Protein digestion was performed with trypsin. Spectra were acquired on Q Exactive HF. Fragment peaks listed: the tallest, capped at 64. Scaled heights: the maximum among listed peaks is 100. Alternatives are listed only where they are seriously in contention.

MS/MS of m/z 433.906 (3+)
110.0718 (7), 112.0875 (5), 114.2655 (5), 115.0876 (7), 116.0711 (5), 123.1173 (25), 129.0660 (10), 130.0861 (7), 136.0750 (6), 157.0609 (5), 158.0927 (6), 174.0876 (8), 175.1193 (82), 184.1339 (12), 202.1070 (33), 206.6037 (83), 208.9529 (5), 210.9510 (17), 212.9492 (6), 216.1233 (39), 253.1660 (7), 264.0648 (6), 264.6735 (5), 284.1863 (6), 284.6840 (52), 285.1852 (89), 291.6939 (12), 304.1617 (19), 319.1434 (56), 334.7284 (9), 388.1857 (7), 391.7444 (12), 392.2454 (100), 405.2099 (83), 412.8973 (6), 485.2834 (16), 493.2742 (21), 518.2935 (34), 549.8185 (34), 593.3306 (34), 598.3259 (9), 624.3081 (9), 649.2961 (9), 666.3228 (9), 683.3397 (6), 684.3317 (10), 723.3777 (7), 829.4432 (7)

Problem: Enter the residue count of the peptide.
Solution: 11 amino acid residues.

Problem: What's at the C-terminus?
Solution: Arginine, written R.

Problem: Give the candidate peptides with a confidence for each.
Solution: NSIRPDVLTER
Reliability: 0.99

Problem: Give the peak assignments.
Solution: 112.0875 = Imm-R-NH3 | 158.0927 = y1-NH3 | 174.0876 = a2 | 175.1193 = y1 | 304.1617 = y2 | 388.1857 = y3-NH3 | 405.2099 = y3 | 493.2742 = y8²⁺ | 518.2935 = y4 | 549.8185 = y9²⁺ | 593.3306 = y10²⁺ | 666.3228 = b6-NH3 | 829.4432 = y7

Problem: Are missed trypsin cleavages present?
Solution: It has none.